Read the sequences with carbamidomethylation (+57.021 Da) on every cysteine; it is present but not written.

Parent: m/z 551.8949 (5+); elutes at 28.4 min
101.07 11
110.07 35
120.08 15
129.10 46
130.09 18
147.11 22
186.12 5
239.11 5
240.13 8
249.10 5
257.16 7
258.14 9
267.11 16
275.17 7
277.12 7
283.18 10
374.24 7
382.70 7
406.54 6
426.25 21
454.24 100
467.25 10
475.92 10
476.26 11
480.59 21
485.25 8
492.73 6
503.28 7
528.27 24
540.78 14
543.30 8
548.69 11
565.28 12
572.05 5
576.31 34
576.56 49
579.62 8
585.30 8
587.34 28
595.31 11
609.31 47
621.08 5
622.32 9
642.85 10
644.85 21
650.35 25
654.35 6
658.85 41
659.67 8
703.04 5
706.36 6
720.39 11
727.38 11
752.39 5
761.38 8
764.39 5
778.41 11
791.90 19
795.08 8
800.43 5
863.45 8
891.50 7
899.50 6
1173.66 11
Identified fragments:
mz,ion
101.07,imm. Q
110.07,imm. H
120.08,imm. F
129.10,y1-H2O
130.09,y1-NH3
147.11,y1
186.12,int. GK
239.11,int. HE-CO
249.10,int. HE-H2O
257.16,y2-H2O
258.14,y2-NH3
267.11,int. HE
275.17,y2
277.12,int. EF
283.18,int. PGK
374.24,y3
406.54,b10 3+
426.25,a4
454.24,b4
467.25,b8 2+
480.59,y12 3+
485.25,b12 3+
503.28,y4
528.27,b13 3+
540.78,b9 2+
579.62,b15 3+
587.34,y10 2+
609.31,b10 2+
622.32,b16 3+
642.85,y11-H2O 2+
650.35,y5
658.85,b11 2+
720.39,y12 2+
727.38,b12 2+
761.38,y6-NH3
764.39,int. PRPEFH
778.41,y6
791.90,b13 2+
891.50,y7
1173.66,y10
Peptide call: RAPEPRPEFHVHEPGKLQFEVQK (99%)
Elemental formula: C125H191N37O34
Mass error: +1.0 ppm
Matched intensity: 72%
Backbone bonds with an ion: 15 of 22
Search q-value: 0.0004
Measured neutral mass: 2754.438 Da
Order not fixed by the main ion series: R1-E4, P5-E8, P14-G15

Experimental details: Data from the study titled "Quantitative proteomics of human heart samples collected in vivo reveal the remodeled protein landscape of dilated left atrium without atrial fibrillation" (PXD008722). Origin (species): Homo sapiens. Recorded for this sample: material: right atrium biopsy; clinical group: mitral valve regurgitation; fraction: 6. Proteins were subjected to digestion with trypsin. Tandem mass spectra were obtained on Q Exactive by means of HCD fragmentation.